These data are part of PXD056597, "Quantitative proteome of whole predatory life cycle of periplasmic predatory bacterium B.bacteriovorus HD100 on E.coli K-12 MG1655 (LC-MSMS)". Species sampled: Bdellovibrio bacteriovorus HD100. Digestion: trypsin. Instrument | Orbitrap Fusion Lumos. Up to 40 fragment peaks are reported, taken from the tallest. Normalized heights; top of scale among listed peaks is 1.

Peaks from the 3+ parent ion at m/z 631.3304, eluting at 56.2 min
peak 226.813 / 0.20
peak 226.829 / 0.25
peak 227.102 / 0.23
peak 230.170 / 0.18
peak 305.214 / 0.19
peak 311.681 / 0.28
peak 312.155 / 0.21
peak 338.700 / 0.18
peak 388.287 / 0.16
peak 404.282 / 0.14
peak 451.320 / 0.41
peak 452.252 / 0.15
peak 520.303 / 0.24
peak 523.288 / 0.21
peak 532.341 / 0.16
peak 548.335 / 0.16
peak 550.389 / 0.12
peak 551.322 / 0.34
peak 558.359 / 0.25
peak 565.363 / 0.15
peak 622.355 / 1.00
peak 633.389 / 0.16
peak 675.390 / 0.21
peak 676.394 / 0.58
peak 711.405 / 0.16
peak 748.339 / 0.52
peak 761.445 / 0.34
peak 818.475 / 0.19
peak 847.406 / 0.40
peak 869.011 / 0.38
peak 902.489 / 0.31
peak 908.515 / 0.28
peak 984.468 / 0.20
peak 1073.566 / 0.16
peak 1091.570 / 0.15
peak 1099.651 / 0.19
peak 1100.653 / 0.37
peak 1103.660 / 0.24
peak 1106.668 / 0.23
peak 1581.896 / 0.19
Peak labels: y8 (748.339) | y9 +V (847.406) | y10 +H (984.468) | b2 +[TMTpro]-TN (520.303) | b3 +L (633.389) | b4 +Q (761.445) | b5 +F (908.515) | b6²⁺ +H (523.288) | cleaved tag (305.214)
Putative peptide: [TMTpro]-TNLQFHVGGAGEAMR
P(correct): 0.90
Could also be: -
Elemental formula: C75[13C]7H131N23[15N]2O24S | Theoretical neutral mass: 1890.9695 Da | Matched intensity: 24% | Measured neutral mass: 1890.969 Da | Residues whose order the peaks leave open: T1-N2, G8-R15